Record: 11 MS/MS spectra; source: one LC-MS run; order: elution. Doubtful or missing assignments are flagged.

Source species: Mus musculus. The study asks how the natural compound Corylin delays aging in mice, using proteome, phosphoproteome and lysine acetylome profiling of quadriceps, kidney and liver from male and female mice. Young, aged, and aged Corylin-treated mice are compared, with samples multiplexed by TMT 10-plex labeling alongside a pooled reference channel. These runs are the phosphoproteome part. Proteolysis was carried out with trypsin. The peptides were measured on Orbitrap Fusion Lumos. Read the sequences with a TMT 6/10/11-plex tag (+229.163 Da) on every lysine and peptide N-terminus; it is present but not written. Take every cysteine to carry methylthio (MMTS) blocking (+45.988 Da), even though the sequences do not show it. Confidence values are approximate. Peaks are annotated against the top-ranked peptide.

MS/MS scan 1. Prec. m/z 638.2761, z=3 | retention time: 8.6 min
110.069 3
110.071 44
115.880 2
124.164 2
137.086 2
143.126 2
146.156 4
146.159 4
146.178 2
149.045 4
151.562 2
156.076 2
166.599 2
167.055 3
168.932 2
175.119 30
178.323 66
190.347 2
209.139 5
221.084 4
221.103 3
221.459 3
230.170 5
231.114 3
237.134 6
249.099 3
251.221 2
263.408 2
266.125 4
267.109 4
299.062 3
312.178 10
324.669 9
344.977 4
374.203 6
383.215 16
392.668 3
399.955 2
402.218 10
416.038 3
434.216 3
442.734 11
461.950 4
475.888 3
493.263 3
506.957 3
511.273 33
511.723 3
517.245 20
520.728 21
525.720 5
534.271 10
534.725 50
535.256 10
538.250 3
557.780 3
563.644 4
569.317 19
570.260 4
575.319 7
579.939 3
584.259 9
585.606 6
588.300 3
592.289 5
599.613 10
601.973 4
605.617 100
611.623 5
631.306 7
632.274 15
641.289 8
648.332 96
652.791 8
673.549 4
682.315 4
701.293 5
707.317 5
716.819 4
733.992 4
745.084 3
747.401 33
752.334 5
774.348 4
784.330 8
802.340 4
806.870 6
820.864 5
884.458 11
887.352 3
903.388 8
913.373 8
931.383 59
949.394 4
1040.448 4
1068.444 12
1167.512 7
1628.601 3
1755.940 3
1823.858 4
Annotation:
* 175.119 = y1
* 312.178 = y2
* 383.215 = y3
* 511.273 = y4
* 648.332 = y5
* 324.669 = y5++
* 747.401 = y6
* 374.203 = y6++
* 884.458 = y7
* 442.734 = y7++
* 557.780 = y9++
* 402.218 = b2
* 517.245 = b3
* 632.274 = b4
* 493.263 = y4-H2O
* 631.306 = y5-NH3
* 434.216 = y7-NH3++
* 592.289 = y10-H3PO4++
* 707.317 = y12-H3PO4++
* 701.293 = b5-H3PO4
* 802.340 = b6-H3PO4
* 931.383 = b7-H3PO4
* 1068.444 = b8-H3PO4
* 534.725 = b8-H3PO4++
* 1167.512 = b9-H3PO4
* 584.259 = b9-H3PO4++
* 652.791 = b10-H3PO4++
* 716.819 = b11-H3PO4++
* 752.334 = b12-H3PO4++
* 820.864 = b13-H3PO4++
* 605.617 = prec-H3PO4+++
* 209.139 = int HV-CO
* 237.134 = int HV
* 249.099 = int EH-H2O
* 266.125 = int HQ
* 267.109 = int EH
* 110.071 = H immonium
* 230.170 = whole tag
Proposed sequence: GDDDS[+79.9663]TEHVHQAHR - 95%
Protein: Histidine-rich calcium-binding protein (Hrc, Q9WVE4)
Position in protein: 350-363
Residues the ladder does not order: G1-D2, T6-E7

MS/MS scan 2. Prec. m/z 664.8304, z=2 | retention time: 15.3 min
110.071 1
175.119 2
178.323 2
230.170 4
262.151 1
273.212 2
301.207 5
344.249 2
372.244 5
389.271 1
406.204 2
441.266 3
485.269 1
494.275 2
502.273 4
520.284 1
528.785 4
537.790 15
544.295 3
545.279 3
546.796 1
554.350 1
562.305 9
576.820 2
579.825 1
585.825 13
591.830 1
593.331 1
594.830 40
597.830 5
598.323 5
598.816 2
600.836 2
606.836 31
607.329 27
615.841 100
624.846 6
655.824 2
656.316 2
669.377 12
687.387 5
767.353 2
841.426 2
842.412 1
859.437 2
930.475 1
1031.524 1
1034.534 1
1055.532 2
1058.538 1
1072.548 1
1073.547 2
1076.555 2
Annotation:
* 175.119 = y1
* 262.151 = y2
* 562.305 = y5
* 301.207 = b1
* 372.244 = b2
* 767.353 = b5
* 544.295 = y5-H2O
* 545.279 = y5-NH3
* 859.437 = y8-H3PO4
* 930.475 = y9-H3PO4
* 441.266 = b3-H3PO4
* 554.350 = b4-H3PO4
* 669.377 = b5-H3PO4
* 485.269 = b8-H3PO4++
* 528.785 = b9-H3PO4++
* 273.212 = a1
* 344.249 = a2
* 615.841 = prec-H3PO4++
* 655.824 = prec-H2O++
* 656.316 = prec-NH3++
* 230.170 = whole tag
Proposed sequence: AAS[+79.9663]IDGSRSR - 99%
Protein: Protein NDRG2 (Ndrg2, Q9QYG0)
Position in protein: 336-345
Residues the ladder does not order: S3-D5, G6-R8

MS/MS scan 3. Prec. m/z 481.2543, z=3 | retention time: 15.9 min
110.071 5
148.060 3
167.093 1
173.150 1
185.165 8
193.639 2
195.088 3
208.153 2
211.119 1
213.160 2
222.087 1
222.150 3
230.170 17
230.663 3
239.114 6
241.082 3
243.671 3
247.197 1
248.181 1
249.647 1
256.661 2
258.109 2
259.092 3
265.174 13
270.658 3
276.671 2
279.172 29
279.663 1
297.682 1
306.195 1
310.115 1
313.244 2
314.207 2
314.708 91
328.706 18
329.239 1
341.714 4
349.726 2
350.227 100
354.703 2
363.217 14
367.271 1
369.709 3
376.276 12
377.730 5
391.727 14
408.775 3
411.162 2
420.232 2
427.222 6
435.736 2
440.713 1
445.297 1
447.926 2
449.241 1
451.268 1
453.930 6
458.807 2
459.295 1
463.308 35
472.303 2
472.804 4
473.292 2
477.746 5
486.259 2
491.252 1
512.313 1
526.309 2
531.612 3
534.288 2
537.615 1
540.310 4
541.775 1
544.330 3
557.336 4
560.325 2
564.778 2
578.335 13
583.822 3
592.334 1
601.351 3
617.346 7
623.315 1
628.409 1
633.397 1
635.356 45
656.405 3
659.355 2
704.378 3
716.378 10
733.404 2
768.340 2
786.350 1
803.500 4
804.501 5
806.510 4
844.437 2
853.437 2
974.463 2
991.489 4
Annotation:
* 376.276 = y1
* 463.308 = y2
* 578.335 = y3
* 635.356 = y4
* 193.639 = b1++
* 222.150 = b2++
* 557.336 = b3
* 279.172 = b3++
* 656.405 = b4
* 328.706 = b4++
* 445.297 = y2-H2O
* 560.325 = y3-H2O
* 617.346 = y4-H2O
* 540.310 = b3-NH3
* 270.658 = b3-NH3++
* 628.409 = a4
* 230.170 = whole tag
Proposed sequence: RGNVCGDSK via the M+2 peak - 99%
Protein: Elongation factor 1-alpha 2 (Eef1a2, P62631)
Position in protein: 322-330
Residues the ladder does not order: none

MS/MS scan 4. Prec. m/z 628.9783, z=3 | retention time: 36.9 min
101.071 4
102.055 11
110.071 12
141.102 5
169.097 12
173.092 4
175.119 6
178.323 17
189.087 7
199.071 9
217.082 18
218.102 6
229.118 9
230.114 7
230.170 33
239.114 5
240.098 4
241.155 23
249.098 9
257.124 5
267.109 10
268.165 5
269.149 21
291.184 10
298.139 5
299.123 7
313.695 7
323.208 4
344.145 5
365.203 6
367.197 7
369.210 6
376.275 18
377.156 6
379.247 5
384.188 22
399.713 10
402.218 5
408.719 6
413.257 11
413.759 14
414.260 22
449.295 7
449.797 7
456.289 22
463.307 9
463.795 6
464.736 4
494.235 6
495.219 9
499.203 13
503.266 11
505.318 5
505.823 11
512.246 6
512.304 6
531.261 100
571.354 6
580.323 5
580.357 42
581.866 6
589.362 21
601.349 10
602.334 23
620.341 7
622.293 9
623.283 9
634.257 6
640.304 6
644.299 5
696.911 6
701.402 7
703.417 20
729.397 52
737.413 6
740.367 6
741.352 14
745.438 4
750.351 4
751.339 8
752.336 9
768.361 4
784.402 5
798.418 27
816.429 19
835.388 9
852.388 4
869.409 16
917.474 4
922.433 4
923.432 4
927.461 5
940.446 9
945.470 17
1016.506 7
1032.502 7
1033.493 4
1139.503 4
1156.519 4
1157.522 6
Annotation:
* 384.188 = y3
* 512.246 = y4
* 640.304 = y5
* 768.361 = y6
* 869.409 = y7
* 940.446 = y8
* 1156.519 = y10
* 402.218 = b2
* 531.261 = b3
* 729.397 = b5
* 816.429 = b6
* 945.470 = b7
* 1016.506 = b8
* 229.118 = y2-H2O
* 494.235 = y4-H2O
* 495.219 = y4-NH3
* 622.293 = y5-H2O
* 623.283 = y5-NH3
* 750.351 = y6-H2O
* 751.339 = y6-NH3
* 852.388 = y7-NH3
* 922.433 = y8-H2O
* 1139.503 = y10-NH3
* 798.418 = b6-H2O
* 927.461 = b7-H2O
* 503.266 = a3
* 701.402 = a5
* 917.474 = a7
* 101.071 = Q immonium
* 102.055 = E immonium
* 110.071 = H immonium
* 230.170 = whole tag
* 923.432 = y8-H2O M+1
* 1157.522 = y10 M+1
Proposed sequence: DGEVVSEATQQQHEV - 99%
Protein: Desmin (Des, P31001)
Position in protein: 454-468
Residues the ladder does not order: D1-G2, H13-V15

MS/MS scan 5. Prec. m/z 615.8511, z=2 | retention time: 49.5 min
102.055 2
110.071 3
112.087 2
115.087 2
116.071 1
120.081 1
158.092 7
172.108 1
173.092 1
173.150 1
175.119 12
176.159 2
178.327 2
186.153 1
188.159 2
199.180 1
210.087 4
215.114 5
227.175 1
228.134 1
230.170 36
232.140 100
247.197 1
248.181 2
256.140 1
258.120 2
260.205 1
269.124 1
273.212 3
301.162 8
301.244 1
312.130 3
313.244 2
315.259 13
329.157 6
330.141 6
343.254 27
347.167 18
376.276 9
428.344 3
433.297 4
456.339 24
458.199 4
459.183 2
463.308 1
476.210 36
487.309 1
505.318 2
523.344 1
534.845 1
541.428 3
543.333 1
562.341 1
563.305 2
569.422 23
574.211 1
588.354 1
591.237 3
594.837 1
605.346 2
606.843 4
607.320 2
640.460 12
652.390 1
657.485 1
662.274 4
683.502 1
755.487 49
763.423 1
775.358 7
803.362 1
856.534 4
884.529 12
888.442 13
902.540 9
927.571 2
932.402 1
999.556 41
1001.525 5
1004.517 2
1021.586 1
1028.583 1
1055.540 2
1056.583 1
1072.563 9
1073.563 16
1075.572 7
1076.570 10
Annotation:
* 175.119 = y1
* 232.140 = y2
* 347.167 = y3
* 476.210 = y4
* 591.237 = y5
* 662.274 = y6
* 775.358 = y7
* 888.442 = y8
* 343.254 = b1
* 456.339 = b2
* 569.422 = b3
* 640.460 = b4
* 755.487 = b5
* 884.529 = b6
* 999.556 = b7
* 1056.583 = b8
* 158.092 = y1-NH3
* 215.114 = y2-NH3
* 329.157 = y3-H2O
* 330.141 = y3-NH3
* 458.199 = y4-H2O
* 459.183 = y4-NH3
* 574.211 = y5-NH3
* 315.259 = a1
* 428.344 = a2
* 541.428 = a3
* 856.534 = a6
* 1028.583 = a8
* 606.843 = prec-H2O++
* 199.180 = int LL-CO
* 227.175 = int LL
* 102.055 = E immonium
* 112.087 = R-NH3 immonium
* 230.170 = whole tag
Proposed sequence: LLLADEN[+0.9840]GR - 99%
Protein: Electrogenic aspartate/glutamate antiporter SLC25A12, mitochondrial (Slc25a12, Q8BH59)
Position in protein: 507-515
Residues the ladder does not order: none

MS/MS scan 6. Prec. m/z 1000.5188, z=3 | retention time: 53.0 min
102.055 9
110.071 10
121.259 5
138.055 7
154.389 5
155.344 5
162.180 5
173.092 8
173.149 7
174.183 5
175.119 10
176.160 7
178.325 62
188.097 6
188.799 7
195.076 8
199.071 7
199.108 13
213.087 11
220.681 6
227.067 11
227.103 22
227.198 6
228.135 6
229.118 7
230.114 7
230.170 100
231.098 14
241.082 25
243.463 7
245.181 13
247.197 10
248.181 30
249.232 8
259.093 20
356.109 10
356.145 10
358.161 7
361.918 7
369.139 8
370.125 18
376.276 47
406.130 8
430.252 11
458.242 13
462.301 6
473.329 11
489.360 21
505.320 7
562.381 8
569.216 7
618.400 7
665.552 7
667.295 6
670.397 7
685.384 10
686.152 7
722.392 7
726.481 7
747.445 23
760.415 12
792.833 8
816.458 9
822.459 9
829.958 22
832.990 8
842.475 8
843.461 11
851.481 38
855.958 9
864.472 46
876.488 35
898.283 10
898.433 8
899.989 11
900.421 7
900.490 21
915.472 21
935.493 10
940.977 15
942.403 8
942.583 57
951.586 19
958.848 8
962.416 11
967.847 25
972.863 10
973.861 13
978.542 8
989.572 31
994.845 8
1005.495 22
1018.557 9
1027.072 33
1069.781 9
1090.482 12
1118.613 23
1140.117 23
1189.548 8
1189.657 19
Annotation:
* 376.276 = y1
* 489.360 = y2
* 245.181 = y2++
* 618.400 = y3
* 747.445 = y4
* 876.488 = y5
* 989.572 = y6
* 1118.613 = y7
* 1189.657 = y8
* 430.252 = b2
* 915.472 = b6
* 458.242 = b6++
* 829.958 = b11++
* 102.055 = E immonium
* 230.170 = whole tag
Proposed sequence: AEERAELSEGKCAELEEELK via the M+3 peak - 99%
Protein: Tropomyosin alpha-1 chain (Tpm1, P58771)
Position in protein: 179-198
Residues the ladder does not order: A1-E2, E3-E6, L7-K11

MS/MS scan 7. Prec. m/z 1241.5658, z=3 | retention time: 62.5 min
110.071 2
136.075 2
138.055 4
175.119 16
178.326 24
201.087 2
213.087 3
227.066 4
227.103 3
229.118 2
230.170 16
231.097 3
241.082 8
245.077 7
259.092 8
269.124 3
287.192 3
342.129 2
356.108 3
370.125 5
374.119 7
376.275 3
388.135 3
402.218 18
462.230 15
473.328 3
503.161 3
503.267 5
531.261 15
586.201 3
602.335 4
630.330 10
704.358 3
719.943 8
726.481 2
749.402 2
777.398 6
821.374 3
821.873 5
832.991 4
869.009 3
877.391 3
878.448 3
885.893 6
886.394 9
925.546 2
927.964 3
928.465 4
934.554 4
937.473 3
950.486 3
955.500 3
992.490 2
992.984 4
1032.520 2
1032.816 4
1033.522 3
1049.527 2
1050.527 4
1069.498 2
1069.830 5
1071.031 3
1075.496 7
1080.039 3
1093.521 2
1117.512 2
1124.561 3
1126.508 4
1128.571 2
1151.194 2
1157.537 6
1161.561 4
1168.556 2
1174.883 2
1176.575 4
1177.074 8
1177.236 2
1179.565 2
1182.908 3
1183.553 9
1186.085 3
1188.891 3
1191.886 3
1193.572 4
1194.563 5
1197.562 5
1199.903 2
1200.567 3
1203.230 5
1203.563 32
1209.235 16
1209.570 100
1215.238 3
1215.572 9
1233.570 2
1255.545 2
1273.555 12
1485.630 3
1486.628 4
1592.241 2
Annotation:
* 175.119 = y1
* 462.230 = y4
* 704.358 = y6
* 950.486 = y8
* 1124.561 = y10
* 1273.555 = y11
* 1485.630 = y13
* 821.374 = y14++
* 885.893 = y15++
* 287.192 = b1
* 402.218 = b2
* 531.261 = b3
* 630.330 = b4
* 777.398 = b5
* 878.448 = b6
* 1050.527 = b8
* 1179.565 = b9
* 1255.545 = y11-H2O
* 1032.520 = b8-H2O
* 1161.561 = b9-H2O
* 927.964 = b15-H3PO4++
* 992.490 = b16-H3PO4++
* 1176.575 = b19-H3PO4++
* 503.267 = a3
* 602.335 = a4
* 749.402 = a5
* 110.071 = H immonium
* 230.170 = whole tag
* 821.873 = y14++ M+1
* 886.394 = y15++ M+1
* 928.465 = b15-H3PO4++ M+1
* 992.984 = b16-H3PO4++ M+1
* 1033.522 = b8-H2O M+1
* 1177.074 = b19-H3PO4++ M+1
* 1486.628 = y13 M+1
Proposed sequence: GDEVFTATEGRT[+79.9663]HIEQ[+0.9840]RPDCSSFVIESAER - 70%; or GDEVFTATEGRT[+79.9663]HIEQRPDCSSFVIESAER via the M+1 peak - 20%
Protein: Myosin-binding protein C, fast-type (Mybpc2, Q5XKE0)
Position in protein: 576-605

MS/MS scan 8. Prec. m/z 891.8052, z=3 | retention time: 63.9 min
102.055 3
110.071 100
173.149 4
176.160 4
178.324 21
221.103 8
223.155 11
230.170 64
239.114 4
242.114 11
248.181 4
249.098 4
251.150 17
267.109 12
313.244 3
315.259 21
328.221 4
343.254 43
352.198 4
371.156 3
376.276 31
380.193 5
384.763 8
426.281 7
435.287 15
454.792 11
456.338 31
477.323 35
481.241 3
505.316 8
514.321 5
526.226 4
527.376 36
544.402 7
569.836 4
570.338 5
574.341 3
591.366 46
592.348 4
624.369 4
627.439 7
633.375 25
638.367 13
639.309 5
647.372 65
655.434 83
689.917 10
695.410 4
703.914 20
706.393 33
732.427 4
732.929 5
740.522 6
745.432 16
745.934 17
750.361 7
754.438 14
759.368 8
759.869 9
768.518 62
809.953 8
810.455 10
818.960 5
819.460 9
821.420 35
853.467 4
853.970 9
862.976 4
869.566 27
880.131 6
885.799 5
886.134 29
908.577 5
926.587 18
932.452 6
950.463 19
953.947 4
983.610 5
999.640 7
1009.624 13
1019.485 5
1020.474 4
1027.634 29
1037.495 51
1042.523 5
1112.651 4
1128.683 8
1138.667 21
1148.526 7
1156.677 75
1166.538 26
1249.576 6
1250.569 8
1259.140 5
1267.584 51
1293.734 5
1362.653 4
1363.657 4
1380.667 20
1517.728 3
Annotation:
* 376.276 = y1
* 477.323 = y2
* 591.366 = y3
* 706.393 = y4
* 821.420 = y5
* 950.463 = y6
* 1037.495 = y7
* 1166.538 = y8
* 1267.584 = y9
* 1380.667 = y10
* 1517.728 = y11
* 759.368 = y11++
* 343.254 = b1
* 456.338 = b2
* 527.376 = b3
* 655.434 = b4
* 768.518 = b5
* 869.566 = b6
* 926.587 = b7
* 1027.634 = b8
* 1156.677 = b9
* 1293.734 = b10
* 647.372 = b10++
* 703.914 = b11++
* 754.438 = b12++
* 818.960 = b13++
* 574.341 = y3-NH3
* 932.452 = y6-H2O
* 1019.485 = y7-H2O
* 1020.474 = y7-NH3
* 1148.526 = y8-H2O
* 1249.576 = y9-H2O
* 1250.569 = y9-NH3
* 1362.653 = y10-H2O
* 750.361 = y11-H2O++
* 908.577 = b7-H2O
* 1009.624 = b8-H2O
* 1138.667 = b9-H2O
* 638.367 = b10-H2O++
* 745.432 = b12-H2O++
* 809.953 = b13-H2O++
* 853.467 = b14-H2O++
* 315.259 = a1
* 627.439 = a4
* 740.522 = a5
* 999.640 = a8
* 1128.683 = a9
* 885.799 = prec-H2O+++
* 886.134 = prec-NH3+++
* 223.155 = int HL-CO
* 239.114 = int EH-CO
* 249.098 = int EH-H2O
* 251.150 = int HL
* 267.109 = int EH
* 352.198 = int HLT
* 380.193 = int EHL
* 481.241 = int TEHL
* 102.055 = E immonium
* 110.071 = H immonium
* 230.170 = whole tag
* 745.934 = b12-H2O++ M+1
* 759.869 = y11++ M+1
* 810.455 = b13-H2O++ M+1
* 819.460 = b13++ M+1
* 1363.657 = y10-H2O M+1
Proposed sequence: ILAQITGTEHLTESEN[+0.9840]DNTK - 99%
Protein: PDZ and LIM domain protein 5 (Pdlim5, Q8CI51)
Position in protein: 285-304
Residues the ladder does not order: none

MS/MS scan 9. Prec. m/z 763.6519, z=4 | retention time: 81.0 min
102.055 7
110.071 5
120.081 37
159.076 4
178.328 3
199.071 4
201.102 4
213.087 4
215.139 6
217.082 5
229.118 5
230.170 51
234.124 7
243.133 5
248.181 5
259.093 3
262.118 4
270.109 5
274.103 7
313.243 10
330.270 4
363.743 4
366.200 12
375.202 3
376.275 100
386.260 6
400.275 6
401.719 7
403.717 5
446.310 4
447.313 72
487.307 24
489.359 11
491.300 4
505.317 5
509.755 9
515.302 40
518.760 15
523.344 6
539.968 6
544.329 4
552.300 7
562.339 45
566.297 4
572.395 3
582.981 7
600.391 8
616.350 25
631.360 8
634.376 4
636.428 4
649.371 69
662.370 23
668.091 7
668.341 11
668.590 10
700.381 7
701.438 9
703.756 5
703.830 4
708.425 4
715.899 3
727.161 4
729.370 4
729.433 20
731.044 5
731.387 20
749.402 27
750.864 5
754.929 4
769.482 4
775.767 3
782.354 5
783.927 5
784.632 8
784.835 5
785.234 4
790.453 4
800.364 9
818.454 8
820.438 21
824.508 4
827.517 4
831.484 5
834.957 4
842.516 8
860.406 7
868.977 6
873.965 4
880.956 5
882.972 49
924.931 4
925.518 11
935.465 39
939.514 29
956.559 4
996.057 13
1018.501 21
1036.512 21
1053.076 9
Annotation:
* 376.275 = y1
* 447.313 = y2
* 562.339 = y3
* 649.371 = y4
* 400.275 = b2
* 515.302 = b3
* 662.370 = b4
* 749.402 = b5
* 820.438 = b6
* 935.465 = b7
* 1036.512 = b8
* 818.454 = b11++
* 882.972 = b12++
* 939.514 = b13++
* 996.057 = b14++
* 1053.076 = b15++
* 544.329 = y3-H2O
* 631.360 = y4-H2O
* 731.387 = b5-H2O
* 1018.501 = b8-H2O
* 873.965 = b12-H2O++
* 487.307 = a3
* 634.376 = a4
* 159.076 = int SA
* 199.071 = int DT-H2O
* 215.139 = int TI
* 217.082 = int DT
* 229.118 = int ID
* 234.124 = int NF-CO
* 243.133 = int IE
* 262.118 = int NF
* 274.103 = int SAD
* 375.202 = int LNF
* 600.391 = int IEK
* 616.350 = int EKE
* 701.438 = int TIEK
* 729.433 = int IEKE
* 102.055 = E immonium
* 120.081 = F immonium
* 230.170 = whole tag
Proposed sequence: GIDFSADTIEKELLNFCSDAK via the M+2 peak - 95%
Protein: Cerebral dopamine neurotrophic factor (Cdnf, Q8CC36)
Position in protein: 55-75
Residues the ladder does not order: G1-I2, I9-K11, F16-C17

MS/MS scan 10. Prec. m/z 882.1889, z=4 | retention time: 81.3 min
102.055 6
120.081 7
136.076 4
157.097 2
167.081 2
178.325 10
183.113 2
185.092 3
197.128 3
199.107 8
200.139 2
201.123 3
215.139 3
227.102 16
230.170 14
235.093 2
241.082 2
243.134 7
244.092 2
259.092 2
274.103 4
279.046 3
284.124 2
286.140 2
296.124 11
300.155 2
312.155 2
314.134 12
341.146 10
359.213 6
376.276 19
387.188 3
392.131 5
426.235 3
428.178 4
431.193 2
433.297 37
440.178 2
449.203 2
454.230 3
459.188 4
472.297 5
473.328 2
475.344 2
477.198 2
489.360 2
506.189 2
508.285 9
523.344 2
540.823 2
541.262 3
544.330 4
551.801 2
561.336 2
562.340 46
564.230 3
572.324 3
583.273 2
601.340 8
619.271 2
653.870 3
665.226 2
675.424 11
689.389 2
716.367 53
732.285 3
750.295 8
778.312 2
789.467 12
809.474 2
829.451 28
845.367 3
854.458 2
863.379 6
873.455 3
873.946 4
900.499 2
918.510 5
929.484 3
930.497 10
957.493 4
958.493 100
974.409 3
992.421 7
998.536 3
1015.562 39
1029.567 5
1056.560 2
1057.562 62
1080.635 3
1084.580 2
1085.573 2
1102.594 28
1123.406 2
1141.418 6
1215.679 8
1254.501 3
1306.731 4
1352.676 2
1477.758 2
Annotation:
* 376.276 = y1
* 433.297 = y2
* 562.340 = y3
* 675.424 = y4
* 789.467 = y5
* 918.510 = y6
* 1015.562 = y7
* 508.285 = y7++
* 1102.594 = y8
* 551.801 = y8++
* 1215.679 = y9
* 1477.758 = y11
* 359.213 = b1
* 472.297 = b2
* 601.340 = b3
* 716.367 = b4
* 829.451 = b5
* 958.493 = b6
* 1057.562 = b7
* 544.330 = y3-H2O
* 900.499 = y6-H2O
* 998.536 = y7-NH3
* 1084.580 = y8-H2O
* 1085.573 = y8-NH3
* 1352.676 = b10-H2O
* 930.497 = a6
* 1029.567 = a7
* 157.097 = int SP-CO
* 167.081 = int SP-H2O
* 183.113 = int IS-H2O
* 185.092 = int SP
* 197.128 = int VP
* 199.107 = int PE-CO
* 201.123 = int IS
* 215.139 = int LQ[+0.9840]-CO
* 227.102 = int PE
* 243.134 = int LQ[+0.9840]
* 244.092 = int EN
* 274.103 = int SGE
* 279.046 = int EC
* 296.124 = int PES-H2O
* 300.155 = int GEL
* 314.134 = int PES
* 341.146 = int PEN
* 387.188 = int SGEL
* 392.131 = int LEC
* 428.178 = int SPEN
* 454.230 = int PENI
* 477.198 = int PESY
* 564.230 = int PESYS
* 583.273 = int PENIE
* 102.055 = E immonium
* 136.076 = Y immonium
* 230.170 = whole tag
Proposed sequence: ELQ[+0.9840]DIEVPESYSGELECIISPENIEGK - 99%
Protein: Titin (Ttn, A2ASS6)
Position in protein: 2278-2304
Residues the ladder does not order: P8-E16, C17-I18

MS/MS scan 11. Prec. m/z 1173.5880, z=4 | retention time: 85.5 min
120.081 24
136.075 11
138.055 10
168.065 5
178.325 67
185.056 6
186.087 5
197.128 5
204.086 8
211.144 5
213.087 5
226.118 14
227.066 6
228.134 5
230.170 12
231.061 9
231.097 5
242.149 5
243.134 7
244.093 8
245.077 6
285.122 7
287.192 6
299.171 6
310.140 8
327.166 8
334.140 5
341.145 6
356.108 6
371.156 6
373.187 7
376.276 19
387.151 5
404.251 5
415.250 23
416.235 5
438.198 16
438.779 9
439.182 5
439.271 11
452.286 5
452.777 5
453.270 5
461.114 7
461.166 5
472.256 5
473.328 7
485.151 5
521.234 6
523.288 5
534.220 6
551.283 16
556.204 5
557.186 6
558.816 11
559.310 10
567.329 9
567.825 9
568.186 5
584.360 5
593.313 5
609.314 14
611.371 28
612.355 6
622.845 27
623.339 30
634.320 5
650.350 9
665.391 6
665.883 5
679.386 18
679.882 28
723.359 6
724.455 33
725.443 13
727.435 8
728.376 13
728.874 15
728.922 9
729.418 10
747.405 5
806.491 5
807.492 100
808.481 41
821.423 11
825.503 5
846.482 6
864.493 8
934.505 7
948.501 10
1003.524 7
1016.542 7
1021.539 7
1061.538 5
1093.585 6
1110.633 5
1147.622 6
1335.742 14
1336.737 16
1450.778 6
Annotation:
* 727.435 = y7
* 864.493 = y8
* 1110.633 = y10
* 1335.742 = y12
* 287.192 = b1
* 415.250 = b2
* 611.371 = b4
* 724.455 = b5
* 846.482 = y8-H2O
* 807.492 = b6-H3PO4
* 299.171 = int IAN
* 310.140 = int PPD
* 334.140 = int FEG
* 341.145 = int PDQ
* 373.187 = int PQF
* 438.198 = int PPDQ
* 452.286 = int PILQ
* 472.256 = int PQFV
* 551.283 = int PPDQL
* 609.314 = int PQFVH
* 650.350 = int PPDQLV
* 120.081 = F immonium
* 136.075 = Y immonium
* 230.170 = whole tag
* 1336.737 = y12 M+1
Proposed sequence: GQPVLT[+79.9663]PPDQLVIANIDQSDFEGFSYVNPQFVHPILQSAV via the M+2 peak - 60%; or something else - 40%